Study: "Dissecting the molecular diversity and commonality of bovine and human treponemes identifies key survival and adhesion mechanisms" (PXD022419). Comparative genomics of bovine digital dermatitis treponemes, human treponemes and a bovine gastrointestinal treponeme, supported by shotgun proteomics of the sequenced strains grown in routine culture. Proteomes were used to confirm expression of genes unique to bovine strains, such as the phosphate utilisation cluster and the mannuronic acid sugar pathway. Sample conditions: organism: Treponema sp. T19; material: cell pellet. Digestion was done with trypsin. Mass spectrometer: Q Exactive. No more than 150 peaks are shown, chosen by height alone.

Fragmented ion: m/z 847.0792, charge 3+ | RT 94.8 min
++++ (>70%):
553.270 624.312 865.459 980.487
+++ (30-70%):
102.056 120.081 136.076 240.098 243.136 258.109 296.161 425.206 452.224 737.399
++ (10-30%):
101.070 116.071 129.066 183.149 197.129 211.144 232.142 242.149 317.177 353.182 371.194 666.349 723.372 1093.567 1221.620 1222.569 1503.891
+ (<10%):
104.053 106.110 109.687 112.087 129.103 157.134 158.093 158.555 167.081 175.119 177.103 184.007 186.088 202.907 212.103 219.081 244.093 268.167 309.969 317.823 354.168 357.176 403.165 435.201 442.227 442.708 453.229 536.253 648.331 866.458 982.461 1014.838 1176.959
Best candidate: (-17.03)-QALEQLGFTSMEQLDGAIATGYGR
ID confidence: 99%
Mods: cyclisation to pyroglutamate on the N-terminus; Elemental formula: C110H171N29O38S; Calculated mass: 2538.2061 Da; Mass error: +3.8 ppm; Explained intensity: 82%; Protein: ATPase BadF/BadG/BcrA/BcrD type domain-containing protein (HMPREF9195_01435, A0AA87TER3); Protein positions: 47-70; Residues whose order the peaks leave open: Q1-L3, F8-E12, G16-A17, A19-T20, G21-Y22
Matched peaks:
- imm Q, 101.070
- imm E, 102.056
- imm M, 104.053
- imm R-NH3, 112.087
- imm F, 120.081
- GA internal, 129.066
- imm Y, 136.076
- y1-NH3, 158.093
- y1, 175.119
- SM internal, 219.081
- y2, 232.142
- EQ-H2O internal, 240.098
- QL internal, 242.149
- LE internal, 243.136
- DGA internal, 244.093
- EQ internal, 258.109
- a3, 268.167
- b3, 296.161
- LEQ-H2O internal, 353.182
- QLD internal, 357.176
- LEQ internal, 371.194
- b4, 425.206
- y4-NH3, 435.201
- y4, 452.224
- y4 M+1, 453.229
- y5-NH3, 536.253
- b5, 553.270
- y6, 624.312
- b6-H2O, 648.331
- b6, 666.349
- b7, 723.372
- y7, 737.399
- y9, 865.459
- y9 M+1, 866.458
- y10, 980.487
- y11, 1093.567
- y12, 1221.620